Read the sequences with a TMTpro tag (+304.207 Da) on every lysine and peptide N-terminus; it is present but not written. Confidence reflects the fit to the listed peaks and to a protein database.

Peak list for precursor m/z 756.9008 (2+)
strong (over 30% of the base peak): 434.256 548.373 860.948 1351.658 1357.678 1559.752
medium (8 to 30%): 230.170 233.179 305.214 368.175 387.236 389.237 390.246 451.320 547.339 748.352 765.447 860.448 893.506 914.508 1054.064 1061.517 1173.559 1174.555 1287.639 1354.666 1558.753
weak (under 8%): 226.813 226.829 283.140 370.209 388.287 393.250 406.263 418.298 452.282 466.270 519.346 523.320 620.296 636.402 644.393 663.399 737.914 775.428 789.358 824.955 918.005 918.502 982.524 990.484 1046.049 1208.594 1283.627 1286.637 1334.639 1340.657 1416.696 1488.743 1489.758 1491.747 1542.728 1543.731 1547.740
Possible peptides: {"FALEQWQMR": "90%"}
Backbone bonds with an ion: 5 of 8 | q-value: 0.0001 | Protein match: Mg2+ and Co2+ transporter (corB, Q6MP82) | Location: 331-339 | Observed mass: 1511.787 Da | Order taken from the database: W6-R9
Annotated peaks: [(620.296, "y4+"), (748.352, "y5+"), (990.484, "y7+"), (1061.517, "y8+"), (452.282, "b1+"), (523.320, "b2+"), (636.402, "b3+"), (765.447, "b4+"), (893.506, "b5+"), (305.214, "whole tag")]

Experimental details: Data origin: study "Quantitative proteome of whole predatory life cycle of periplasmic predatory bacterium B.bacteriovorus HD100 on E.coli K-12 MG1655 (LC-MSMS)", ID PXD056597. The sample comes from Bdellovibrio bacteriovorus HD100. The sample: strain: HD100 and K-12 MG1655; material: cell pellet; genotype: wild type; medium: Ca/HEPES buffer. Protease used: trypsin. MS/MS acquired on Orbitrap Fusion Lumos.